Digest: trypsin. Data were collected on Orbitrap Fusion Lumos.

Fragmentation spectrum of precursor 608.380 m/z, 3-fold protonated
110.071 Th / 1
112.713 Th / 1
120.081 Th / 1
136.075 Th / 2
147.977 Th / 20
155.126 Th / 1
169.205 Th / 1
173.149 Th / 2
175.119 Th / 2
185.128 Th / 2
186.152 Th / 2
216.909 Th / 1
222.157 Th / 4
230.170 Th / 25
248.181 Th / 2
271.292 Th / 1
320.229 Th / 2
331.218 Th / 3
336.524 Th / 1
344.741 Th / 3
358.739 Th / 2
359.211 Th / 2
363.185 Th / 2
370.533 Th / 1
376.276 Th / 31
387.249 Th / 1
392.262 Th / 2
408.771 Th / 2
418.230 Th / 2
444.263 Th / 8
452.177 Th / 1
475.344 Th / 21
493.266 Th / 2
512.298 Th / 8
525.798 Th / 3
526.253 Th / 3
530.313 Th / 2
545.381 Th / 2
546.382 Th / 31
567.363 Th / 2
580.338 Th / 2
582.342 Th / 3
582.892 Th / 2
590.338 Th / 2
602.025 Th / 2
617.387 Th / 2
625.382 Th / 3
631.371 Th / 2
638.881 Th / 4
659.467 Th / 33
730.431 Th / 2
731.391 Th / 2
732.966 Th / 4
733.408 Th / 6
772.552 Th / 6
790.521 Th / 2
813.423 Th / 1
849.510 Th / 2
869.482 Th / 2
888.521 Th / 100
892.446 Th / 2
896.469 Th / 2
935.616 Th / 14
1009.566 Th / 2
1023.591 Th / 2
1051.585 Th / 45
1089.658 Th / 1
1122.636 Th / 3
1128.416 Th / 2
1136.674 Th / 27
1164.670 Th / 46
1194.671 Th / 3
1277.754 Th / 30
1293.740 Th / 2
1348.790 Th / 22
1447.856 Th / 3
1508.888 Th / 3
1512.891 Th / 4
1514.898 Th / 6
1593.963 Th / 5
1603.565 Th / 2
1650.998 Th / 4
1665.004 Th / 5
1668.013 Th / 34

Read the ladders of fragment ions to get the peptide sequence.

Precursor record: m/z 608.380 | charge 3+ | neutral mass 1822.118 Da.

y series read C-terminus first; origin at water plus a proton (19.018):
y1 376.276: +357.258 = K(+229.16)
y2 475.344: +99.068 = V
y3 546.382: +71.038 = A
y4 659.467: +113.085 = L/I
y5 772.552: +113.085 = L/I
y6 935.616: +163.064 = Y
MH+ - last y ion: 887.51 = a gap (residues unknown)

b series, N-terminal residue first, counted from a proton (1.007):
b1 359.211: +358.204 = E with the terminal +229.16
b 888.521: +529.310 = a gap (residues unknown)
b 1051.585: +163.064 = Y
b 1164.670: +113.085 = L/I
b 1277.754: +113.084 = L/I
b 1348.790: +71.036 = A
b 1447.856: +99.066 = V
Taking water and the last b ion from MH+ leaves 357.26 = K(+229.16)

Reading, N- to C-terminus: [+229.1629]-E<gap 529.310>YLLAVK[+229.1629] (unresolved stretches are given as masses). L = Leu or Ile.

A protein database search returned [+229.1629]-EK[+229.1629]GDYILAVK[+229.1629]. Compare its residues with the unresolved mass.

- K[+229.1629]GD: calculated 529.306, observed 529.310
Peptide mass: 1822.117 Da (calculated).

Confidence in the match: 99%
What each peak is: Imm-Y = 136.075, internal LA = 185.128, intact tag = 230.170, a1 = 331.218, b2++ = 358.739, b1 = 359.211, y1 = 376.276, b3++ = 387.249, y2 = 475.344, internal K[+229.1629]GD = 530.313, y3 = 546.382, y4 = 659.467, y9++ = 732.966, y5 = 772.552, b4 = 888.521, y6 = 935.616, a5 = 1023.591, b5 = 1051.585, y8-H2O = 1089.658, a6 = 1136.674, b6 = 1164.670, b7 = 1277.754, b8 = 1348.790, b9 = 1447.856